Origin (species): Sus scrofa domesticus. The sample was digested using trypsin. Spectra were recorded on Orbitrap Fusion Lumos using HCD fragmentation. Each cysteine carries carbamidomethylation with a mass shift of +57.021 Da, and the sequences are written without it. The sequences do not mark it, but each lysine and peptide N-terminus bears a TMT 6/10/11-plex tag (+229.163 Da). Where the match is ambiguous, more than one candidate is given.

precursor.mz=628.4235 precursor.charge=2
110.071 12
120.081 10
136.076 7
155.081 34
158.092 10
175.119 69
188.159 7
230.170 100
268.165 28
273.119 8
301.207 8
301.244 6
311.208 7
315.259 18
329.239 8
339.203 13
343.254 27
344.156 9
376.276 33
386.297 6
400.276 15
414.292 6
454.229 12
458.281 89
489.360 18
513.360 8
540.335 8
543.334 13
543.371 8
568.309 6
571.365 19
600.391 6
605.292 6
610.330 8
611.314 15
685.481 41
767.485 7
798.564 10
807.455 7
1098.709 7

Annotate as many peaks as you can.
cleaved tag	230.170
a1	315.259
b1	343.254
y1	376.276
b2	458.281
y2	489.360
a3	543.371
b3	571.365
y4	685.481
b5	767.485
y5	798.564

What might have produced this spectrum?
  LDIPVLK (confidence 0.99)

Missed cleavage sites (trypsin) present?
None were missed.

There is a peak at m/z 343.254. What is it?
The signal at m/z 343.254 is annotated b1: the first residue (L), charge 1+.

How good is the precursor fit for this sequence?
Calculated m/z 628.4231 implies an error of +0.6 ppm.